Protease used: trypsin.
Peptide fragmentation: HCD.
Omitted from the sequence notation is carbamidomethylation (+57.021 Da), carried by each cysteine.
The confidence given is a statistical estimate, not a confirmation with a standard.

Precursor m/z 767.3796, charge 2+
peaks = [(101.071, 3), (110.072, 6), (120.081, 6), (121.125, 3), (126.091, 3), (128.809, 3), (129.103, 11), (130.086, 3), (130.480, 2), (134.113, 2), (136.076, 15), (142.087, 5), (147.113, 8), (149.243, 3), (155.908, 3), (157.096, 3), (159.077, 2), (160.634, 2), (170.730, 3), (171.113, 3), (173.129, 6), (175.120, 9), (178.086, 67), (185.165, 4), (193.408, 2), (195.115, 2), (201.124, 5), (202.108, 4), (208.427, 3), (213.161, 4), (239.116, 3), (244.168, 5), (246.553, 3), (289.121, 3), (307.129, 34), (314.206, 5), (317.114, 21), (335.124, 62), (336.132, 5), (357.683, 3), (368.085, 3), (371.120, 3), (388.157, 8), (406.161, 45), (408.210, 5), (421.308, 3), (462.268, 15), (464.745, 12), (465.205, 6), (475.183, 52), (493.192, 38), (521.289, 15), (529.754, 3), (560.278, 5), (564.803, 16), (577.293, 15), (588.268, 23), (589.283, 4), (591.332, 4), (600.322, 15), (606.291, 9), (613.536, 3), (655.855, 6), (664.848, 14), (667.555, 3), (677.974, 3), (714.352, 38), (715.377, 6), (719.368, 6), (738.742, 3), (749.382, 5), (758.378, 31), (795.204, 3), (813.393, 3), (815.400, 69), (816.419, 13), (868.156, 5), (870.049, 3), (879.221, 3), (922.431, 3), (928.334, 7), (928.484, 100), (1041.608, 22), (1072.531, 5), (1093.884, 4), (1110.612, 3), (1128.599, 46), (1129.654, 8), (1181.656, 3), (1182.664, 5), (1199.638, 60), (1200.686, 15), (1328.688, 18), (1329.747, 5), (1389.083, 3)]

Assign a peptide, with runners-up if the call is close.
(ac)-YEASILTHDSSIR (99%)

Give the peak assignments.
imm H = 110.07, imm Y = 136.08, internal AS = 159.08, internal SI-CO = 173.13, y1 = 175.12, a1 = 178.09, internal SI = 201.12, internal TH = 239.12, a2 = 307.13, internal SIL = 314.21, b2-H2O = 317.11, b2 = 335.12, y6(2+) = 357.68, b3 = 406.16, y7(2+) = 408.21, y4 = 462.27, y8(2+) = 464.75, b4-H2O = 475.18, b4 = 493.19, y9(2+) = 521.29, y10(2+) = 564.80, y5 = 577.29, b5-H2O = 588.27, y11(2+) = 600.32, y12(2+) = 664.85, y6 = 714.35, b6 = 719.37, precursor-H2O(2+) = 758.38, y7 = 815.40, y8 = 928.48, y10 = 1128.60, y11 = 1199.64, y12 = 1328.69

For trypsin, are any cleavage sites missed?
It has none.

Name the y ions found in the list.
y1, y4, y5, y6, y7, y8, y9, y10, y11 and y12.

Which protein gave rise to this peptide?
Fibrinogen gamma chain (FGG, P02679), residues 122 to 134.